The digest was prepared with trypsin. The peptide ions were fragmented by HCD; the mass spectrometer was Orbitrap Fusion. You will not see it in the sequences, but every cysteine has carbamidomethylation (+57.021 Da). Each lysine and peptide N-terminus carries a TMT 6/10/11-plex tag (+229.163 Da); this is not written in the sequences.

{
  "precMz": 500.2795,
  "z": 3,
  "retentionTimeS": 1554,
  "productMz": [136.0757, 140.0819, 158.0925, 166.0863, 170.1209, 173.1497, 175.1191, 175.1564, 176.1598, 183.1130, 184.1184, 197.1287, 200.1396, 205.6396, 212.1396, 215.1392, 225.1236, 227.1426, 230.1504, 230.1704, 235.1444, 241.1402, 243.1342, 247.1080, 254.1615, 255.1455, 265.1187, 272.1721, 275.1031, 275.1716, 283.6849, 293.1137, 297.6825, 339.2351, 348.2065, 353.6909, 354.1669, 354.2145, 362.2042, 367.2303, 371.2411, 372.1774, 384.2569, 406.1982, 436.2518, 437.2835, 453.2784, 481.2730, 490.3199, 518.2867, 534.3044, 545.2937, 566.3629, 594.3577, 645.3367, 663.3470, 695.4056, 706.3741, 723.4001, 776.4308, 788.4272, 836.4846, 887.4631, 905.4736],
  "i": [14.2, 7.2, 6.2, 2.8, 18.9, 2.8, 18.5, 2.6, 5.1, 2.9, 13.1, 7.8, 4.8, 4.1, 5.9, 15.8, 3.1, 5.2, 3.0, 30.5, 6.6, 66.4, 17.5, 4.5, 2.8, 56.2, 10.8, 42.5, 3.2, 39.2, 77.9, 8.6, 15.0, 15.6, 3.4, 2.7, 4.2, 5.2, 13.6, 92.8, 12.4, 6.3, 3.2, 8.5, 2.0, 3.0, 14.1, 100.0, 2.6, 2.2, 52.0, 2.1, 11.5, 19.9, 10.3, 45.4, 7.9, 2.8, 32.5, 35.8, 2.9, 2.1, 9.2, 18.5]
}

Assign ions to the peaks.
136.0757 -> Imm-Y, 158.0925 -> y1-NH3, 175.1191 -> y1, 184.1184 -> b1++, 197.1287 -> int. VP, 215.1392 -> int. IE-CO, 225.1236 -> int. IE-H2O, 230.1704 -> tag ion, 241.1402 -> b2++, 243.1342 -> int. IE, 254.1615 -> y2-H2O, 255.1455 -> y2-NH3, 265.1187 -> int. EY-CO, 272.1721 -> y2, 275.1031 -> int. EY-H2O, 293.1137 -> int. EY, 297.6825 -> b3++, 339.2351 -> a1, 353.6909 -> b4-NH3++, 354.1669 -> int. EIE-H2O, 354.2145 -> y3-NH3, 362.2042 -> b4++, 367.2303 -> b1, 371.2411 -> y3, 372.1774 -> int. EIE, 406.1982 -> int. IEY, 453.2784 -> a2, 481.2730 -> b2, 534.3044 -> y4, 566.3629 -> a3, 594.3577 -> b3, 645.3367 -> y5-H2O, 663.3470 -> y5, 695.4056 -> a4, 706.3741 -> b4-NH3, 723.4001 -> b4, 776.4308 -> y6, 836.4846 -> b5, 887.4631 -> y7-H2O, 905.4736 -> y7

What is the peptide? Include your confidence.
HNIEIEYVPR
Conf.: firm, 99%

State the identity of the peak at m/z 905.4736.
The ion at m/z 905.4736 is y7, corresponding to the last 7 residues (EIEYVPR), charge 1+.

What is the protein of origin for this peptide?
Leucine rich repeat neuronal 6A, isoform CRA_a (Lingo1, A6J4R0), residues 591 to 600.